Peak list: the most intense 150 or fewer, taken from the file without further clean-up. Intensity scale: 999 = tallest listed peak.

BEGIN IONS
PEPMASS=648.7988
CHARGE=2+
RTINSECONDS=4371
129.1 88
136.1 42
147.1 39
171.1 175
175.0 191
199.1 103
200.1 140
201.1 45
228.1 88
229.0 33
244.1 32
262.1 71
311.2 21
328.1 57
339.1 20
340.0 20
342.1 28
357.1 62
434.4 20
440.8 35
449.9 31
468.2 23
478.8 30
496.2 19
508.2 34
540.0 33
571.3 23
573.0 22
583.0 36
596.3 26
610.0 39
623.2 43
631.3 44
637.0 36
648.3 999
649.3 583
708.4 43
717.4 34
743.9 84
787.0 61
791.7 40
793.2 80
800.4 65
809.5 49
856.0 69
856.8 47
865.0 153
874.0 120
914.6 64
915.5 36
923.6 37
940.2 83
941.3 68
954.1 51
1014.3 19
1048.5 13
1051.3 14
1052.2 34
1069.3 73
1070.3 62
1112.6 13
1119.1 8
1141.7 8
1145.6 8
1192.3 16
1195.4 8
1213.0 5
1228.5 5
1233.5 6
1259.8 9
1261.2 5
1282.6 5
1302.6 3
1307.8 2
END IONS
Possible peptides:
- NLEFGIDMDSR (prob. 99%)
Error: +1.1 ppm
Cleavages seen: 7 of 10
Peak identities: 175.0 [y1] | 262.1 [y2] | 508.2 [y4] | 623.2 [y5] | 793.2 [y7] | 940.2 [y8] | 1069.3 [y9] | 228.1 [b2] | 357.1 [b3] | 244.1 [y2-18] | 1051.3 [y9-18] | 339.1 [b3-18] | 200.1 [a2] | 1070.3 [y9 M+1]

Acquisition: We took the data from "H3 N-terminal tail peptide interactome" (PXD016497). The specimen is from Xenopus laevis. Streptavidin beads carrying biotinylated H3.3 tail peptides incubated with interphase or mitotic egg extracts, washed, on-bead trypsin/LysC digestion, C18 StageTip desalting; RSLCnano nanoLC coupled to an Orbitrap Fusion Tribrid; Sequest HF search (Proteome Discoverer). Digestion was done with trypsin. The data were collected using HCD fragmentation. Expect fragment mass errors of up to 0.5 m/z.